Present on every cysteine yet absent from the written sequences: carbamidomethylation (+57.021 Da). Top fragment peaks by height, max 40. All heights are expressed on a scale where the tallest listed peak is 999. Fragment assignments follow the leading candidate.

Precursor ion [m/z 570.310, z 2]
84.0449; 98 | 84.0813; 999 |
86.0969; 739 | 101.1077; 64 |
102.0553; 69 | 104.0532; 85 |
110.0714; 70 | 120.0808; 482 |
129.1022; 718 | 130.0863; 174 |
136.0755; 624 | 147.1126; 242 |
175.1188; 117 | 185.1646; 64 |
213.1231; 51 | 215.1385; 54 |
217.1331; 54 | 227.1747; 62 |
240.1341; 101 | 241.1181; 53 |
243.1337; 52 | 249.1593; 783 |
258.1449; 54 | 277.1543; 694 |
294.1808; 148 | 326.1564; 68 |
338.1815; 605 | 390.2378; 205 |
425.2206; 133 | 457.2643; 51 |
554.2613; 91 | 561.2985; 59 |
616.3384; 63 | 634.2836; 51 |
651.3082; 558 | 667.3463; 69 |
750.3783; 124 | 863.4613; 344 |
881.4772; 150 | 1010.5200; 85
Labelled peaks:
m/z 175.1188: y1 +R
m/z 338.1815: y2 +Y
m/z 554.2613: y4 +TD
m/z 651.3082: y5 +P
m/z 326.1564: y5 2+
m/z 750.3783: y6 +V
m/z 863.4613: y7 +L
m/z 277.1543: b2 +YI
m/z 390.2378: b3 +L
m/z 634.2836: y5-NH3
m/z 249.1593: a2
m/z 561.2985: p-H2O 2+
m/z 227.1747: int IL
m/z 86.0969: L/I immonium
m/z 136.0755: Y immonium
Rank 1: YILVPTDYR
Confidence: fairly confident, 95%
Modified residues: none
Calculated monoisotopic mass: 1138.6023 Da
Intensity explained: 55%
Protein match: RING-type E3 ubiquitin transferase (mul3, A0A8P4KG36)
Order taken from the database: Y1-I2, T6-D7

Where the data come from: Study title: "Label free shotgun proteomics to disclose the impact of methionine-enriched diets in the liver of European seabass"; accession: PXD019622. Species of origin: Dicentrarchus labrax. Experimental condition: material: liver; time: 85 days of feeding. Protease for the digest: trypsin. Tandem mass spectra were obtained on Q Exactive.